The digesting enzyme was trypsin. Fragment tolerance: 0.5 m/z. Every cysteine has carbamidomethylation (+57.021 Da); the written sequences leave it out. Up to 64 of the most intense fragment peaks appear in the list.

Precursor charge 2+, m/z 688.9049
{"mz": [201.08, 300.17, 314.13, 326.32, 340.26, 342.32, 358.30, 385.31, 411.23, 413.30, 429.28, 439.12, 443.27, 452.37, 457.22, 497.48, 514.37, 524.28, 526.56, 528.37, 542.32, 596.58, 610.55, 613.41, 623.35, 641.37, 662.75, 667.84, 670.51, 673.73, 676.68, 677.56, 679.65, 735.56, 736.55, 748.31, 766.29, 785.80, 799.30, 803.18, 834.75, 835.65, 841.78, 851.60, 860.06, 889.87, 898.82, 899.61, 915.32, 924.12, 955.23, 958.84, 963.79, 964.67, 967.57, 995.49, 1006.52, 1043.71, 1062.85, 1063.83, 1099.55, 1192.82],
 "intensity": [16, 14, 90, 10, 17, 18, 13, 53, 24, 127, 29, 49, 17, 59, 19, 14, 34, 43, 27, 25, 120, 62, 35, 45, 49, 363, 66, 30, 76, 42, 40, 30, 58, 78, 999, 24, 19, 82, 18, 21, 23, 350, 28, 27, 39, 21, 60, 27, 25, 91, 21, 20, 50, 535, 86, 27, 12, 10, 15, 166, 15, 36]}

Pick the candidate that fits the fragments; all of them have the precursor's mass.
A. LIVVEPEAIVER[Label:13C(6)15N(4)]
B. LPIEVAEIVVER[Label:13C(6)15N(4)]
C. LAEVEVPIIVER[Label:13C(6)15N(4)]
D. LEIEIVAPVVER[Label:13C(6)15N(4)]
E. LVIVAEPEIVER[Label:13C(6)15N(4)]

Option C, LAEVEVPIIVER[Label:13C(6)15N(4)].

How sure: very strong, 99%
Peak labels: 736.55 y6; 964.67 y8; 641.37 b6; 835.65 y7; 1063.83 y9 or b10; 413.30 y3 or b4; 542.32 b5; 314.13 y2 or b3; 385.31 a4; 613.41 a6; 524.28 b5-H2O; 514.37 a5; 851.60 b8